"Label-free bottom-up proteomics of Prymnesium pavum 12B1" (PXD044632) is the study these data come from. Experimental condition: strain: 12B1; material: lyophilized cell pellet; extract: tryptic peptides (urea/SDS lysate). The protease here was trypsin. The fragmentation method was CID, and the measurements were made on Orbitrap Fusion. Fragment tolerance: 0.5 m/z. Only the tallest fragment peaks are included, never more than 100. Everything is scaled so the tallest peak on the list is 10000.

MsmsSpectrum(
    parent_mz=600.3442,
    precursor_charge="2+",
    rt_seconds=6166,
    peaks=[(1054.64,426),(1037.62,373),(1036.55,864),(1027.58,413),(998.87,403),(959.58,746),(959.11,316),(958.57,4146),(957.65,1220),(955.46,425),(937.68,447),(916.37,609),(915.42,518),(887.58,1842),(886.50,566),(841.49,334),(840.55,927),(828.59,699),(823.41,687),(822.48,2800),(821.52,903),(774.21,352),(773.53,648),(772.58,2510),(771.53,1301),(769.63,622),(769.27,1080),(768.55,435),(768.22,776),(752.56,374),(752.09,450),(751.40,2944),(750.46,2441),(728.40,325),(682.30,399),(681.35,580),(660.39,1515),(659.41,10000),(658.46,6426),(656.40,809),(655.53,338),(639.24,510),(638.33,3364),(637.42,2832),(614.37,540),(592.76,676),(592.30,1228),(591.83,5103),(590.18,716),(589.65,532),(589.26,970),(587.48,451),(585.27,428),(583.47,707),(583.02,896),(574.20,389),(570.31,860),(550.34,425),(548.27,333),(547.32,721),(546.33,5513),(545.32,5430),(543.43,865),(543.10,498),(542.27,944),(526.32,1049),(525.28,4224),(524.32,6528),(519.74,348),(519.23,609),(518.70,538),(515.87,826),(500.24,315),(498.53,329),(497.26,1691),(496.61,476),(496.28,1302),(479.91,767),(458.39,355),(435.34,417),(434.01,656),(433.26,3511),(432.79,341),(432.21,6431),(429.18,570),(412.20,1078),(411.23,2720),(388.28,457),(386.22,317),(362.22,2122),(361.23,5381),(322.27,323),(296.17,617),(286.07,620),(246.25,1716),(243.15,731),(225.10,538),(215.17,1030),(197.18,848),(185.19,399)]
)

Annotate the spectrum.
ion	m/z
y2	246.25
y3	361.23
y4	432.21
y5	545.32
y6	658.46
y7	771.53
y8	886.50
y9	957.65
b2	243.15
b4	429.18
b5	542.27
b6	655.53
b7	768.55
b2-H2O	225.10
b3-H2O	296.17
b4-H2O	411.23
b5-H2O	524.32
b6-H2O	637.42
b7-H2O	750.46
b8-H2O	821.52
a2	215.17
parent-H2O^2+	591.83

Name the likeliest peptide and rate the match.
#1 EIADILLADVK 0.99

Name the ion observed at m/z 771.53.
The peak at m/z 771.53 is y7: the last 7 residues (ILLADVK), charge 1+.

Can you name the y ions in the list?
y2, y3, y4, y5, y6, y7, y8 and y9.

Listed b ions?
b2, b4, b5, b6 and b7.

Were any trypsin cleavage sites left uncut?
None were missed.